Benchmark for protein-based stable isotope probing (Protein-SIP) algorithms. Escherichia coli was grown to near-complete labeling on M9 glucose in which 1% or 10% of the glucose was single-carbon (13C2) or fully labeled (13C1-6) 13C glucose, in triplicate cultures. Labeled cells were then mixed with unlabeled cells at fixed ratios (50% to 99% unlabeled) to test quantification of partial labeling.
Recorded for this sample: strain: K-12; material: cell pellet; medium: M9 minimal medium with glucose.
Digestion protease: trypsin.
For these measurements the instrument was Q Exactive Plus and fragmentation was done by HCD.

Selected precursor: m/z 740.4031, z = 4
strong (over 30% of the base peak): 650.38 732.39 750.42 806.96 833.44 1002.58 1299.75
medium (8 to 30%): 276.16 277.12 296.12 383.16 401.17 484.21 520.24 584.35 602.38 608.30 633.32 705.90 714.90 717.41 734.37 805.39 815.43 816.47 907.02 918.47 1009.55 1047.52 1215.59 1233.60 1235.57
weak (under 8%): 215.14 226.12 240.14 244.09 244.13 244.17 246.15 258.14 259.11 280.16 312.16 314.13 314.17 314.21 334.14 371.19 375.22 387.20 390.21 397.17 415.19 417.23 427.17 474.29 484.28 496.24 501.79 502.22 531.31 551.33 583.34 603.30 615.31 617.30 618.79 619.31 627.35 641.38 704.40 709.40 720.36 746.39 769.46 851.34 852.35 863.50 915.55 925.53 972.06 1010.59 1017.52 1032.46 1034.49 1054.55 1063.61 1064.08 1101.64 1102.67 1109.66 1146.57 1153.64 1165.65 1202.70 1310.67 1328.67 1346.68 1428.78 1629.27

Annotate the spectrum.
b2-H2O 226.12; b2 244.13; y2-H2O 258.14; internal-FE-H2O 259.11; y2 276.16; internal-FE 277.12; internal-PSE-H2O 296.12; internal-PSE 314.13; internal-LAE 314.17; internal-IVT 314.21; y3 375.22; internal-FEI 390.21; internal-PSES 401.17; b7^2 417.23; y4 474.29; internal-PTVSV 484.28; y9^2 501.79; b4 520.24; y10^2 551.33; y5 602.38; b11-H2O^2 608.30; b5-H2O 615.31; b11^2 617.30; b5 633.32; y12-H2O^2 641.38; y12^2 650.38; a6 704.40; y13-H2O^2 705.90; y20^3 709.40; y13^2 714.90; y6 717.41; b6 732.39; y14^2 750.42; y15^2 806.96; b7-H2O 815.43; y7 816.47; b7 833.44; y16^2 863.50; y17^2 907.02; y8 915.55; y9 1002.58; b9 1017.52; y10 1101.64; b10 1146.57; y11 1202.70; b11-H2O 1215.59; b11 1233.60; y12 1299.75; b12-H2O 1328.67; b12 1346.68; y13 1428.78

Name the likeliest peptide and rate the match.
#1 DKFEIVTPSESILAEPTVSVVDKVVEK [0.99]

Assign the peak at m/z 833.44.
That peak, m/z 833.44, is b7: the first 7 residues (DKFEIVT), charge 1+.

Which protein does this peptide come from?
Sulfate-binding protein (sbp, P0AG78), residues 225 to 251.